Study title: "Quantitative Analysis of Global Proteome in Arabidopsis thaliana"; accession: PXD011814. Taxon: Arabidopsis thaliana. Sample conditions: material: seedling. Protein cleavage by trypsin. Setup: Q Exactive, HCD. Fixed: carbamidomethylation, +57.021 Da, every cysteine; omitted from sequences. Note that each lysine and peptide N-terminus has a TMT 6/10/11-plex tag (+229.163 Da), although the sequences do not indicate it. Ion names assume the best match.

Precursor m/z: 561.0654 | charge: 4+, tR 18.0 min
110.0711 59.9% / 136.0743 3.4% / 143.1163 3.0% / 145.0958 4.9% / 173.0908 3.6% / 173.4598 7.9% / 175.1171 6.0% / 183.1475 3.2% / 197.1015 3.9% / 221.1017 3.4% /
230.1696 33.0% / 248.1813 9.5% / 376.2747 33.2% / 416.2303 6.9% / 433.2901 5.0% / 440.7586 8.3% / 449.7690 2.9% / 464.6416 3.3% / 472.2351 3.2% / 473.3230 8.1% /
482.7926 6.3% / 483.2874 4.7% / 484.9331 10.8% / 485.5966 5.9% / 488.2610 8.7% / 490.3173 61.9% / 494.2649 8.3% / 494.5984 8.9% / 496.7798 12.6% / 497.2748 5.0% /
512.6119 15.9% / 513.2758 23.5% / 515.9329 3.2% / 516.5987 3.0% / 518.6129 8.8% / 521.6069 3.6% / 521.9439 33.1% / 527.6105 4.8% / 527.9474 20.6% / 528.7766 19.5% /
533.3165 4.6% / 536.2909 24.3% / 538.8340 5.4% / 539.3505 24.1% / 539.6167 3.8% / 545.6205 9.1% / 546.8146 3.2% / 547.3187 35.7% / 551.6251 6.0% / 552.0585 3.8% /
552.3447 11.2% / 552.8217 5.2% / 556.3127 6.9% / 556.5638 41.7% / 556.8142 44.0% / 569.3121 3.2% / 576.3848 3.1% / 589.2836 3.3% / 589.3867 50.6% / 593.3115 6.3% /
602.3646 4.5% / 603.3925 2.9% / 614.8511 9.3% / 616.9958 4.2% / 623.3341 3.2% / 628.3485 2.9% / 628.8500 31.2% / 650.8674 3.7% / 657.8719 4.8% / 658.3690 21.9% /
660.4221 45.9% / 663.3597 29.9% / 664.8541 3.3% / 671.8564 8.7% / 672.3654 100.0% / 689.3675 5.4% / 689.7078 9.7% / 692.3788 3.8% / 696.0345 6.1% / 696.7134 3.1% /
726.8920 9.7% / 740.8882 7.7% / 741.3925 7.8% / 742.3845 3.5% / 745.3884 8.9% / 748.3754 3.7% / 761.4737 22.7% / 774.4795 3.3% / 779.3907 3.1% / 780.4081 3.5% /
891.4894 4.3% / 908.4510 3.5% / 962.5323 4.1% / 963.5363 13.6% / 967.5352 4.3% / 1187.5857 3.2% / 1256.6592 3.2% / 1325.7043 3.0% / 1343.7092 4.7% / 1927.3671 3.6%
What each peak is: 672.3654 -> b7++ | 490.3173 -> y2 | 110.0711 -> imm. H | 589.3867 -> y3 | 660.4221 -> y4 | 556.8142 -> prec-NH3++++ | 556.5638 -> prec-H2O++++ | 547.3187 -> b5++ | 376.2747 -> y1 | 230.1696 -> whole tag | 628.8500 -> b6++ | 663.3597 -> b7-H2O++ | 761.4737 -> y5 | 527.9474 -> b9+++ | 494.5984 -> b8+++ iso1 | 494.2649 -> b8+++ | 440.7586 -> y6-H2O++ | 741.3925 -> b8++ iso1 | 740.8882 -> b8++ | 482.7926 -> b4++ | 551.6251 -> b10+++ | 145.0958 -> internal TA-CO | 1343.7092 -> b7 | 967.5352 -> y7-H2O | 173.0908 -> internal TA | 136.0743 -> imm. Y | 1325.7043 -> b7-H2O | 449.7690 -> y6++
Matches:
1. FKTEEYSHTAVNK | 0.99
Chemical formula: C93[13C]12H164N21[15N]3O29; Theoretical neutral mass: 2240.2410 Da; Precursor error: -3.8 ppm; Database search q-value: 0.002; Protein: Alkaline/neutral invertase CINV1 (CINV1, Q9LQF2); Location: 331-343; Taxon: Arabidopsis thaliana; Stretches of unproven order: F1-E4